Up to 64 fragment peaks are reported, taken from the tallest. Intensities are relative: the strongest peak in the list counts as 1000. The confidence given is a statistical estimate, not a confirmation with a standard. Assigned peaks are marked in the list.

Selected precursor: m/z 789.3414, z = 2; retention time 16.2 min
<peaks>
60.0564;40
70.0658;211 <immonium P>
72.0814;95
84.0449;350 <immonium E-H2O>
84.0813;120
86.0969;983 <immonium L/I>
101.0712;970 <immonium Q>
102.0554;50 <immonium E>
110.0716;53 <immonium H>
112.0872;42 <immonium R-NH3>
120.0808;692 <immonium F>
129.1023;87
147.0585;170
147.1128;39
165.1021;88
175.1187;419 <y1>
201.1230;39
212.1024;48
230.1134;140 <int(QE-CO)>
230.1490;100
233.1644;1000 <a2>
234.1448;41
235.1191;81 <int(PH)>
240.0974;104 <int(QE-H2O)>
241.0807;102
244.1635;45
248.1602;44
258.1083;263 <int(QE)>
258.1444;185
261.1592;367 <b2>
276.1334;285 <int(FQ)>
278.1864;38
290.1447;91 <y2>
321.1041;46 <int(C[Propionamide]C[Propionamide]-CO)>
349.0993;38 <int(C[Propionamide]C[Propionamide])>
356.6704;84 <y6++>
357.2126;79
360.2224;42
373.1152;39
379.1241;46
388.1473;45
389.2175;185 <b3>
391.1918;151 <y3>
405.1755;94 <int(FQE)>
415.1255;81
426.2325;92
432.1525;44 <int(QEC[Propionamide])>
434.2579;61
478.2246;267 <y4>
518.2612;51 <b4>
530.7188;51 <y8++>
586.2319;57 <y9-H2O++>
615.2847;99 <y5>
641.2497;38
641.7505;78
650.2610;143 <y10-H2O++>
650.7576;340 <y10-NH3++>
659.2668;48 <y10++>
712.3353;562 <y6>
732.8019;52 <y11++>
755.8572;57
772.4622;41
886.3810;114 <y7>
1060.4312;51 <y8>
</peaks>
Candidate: LFQEC[Propionamide]C[Propionamide]PHSTDR
Estimated probability: 99%
Chemical formula: C65H100N20O22S2; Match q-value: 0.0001; Residues whose order the peaks leave open: none

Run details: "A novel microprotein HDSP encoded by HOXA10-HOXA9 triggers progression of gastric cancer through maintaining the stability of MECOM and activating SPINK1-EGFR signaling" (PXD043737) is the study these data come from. Sample from Homo sapiens. Digest: trypsin. Which instrument and fragmentation? Q Exactive HF and HCD.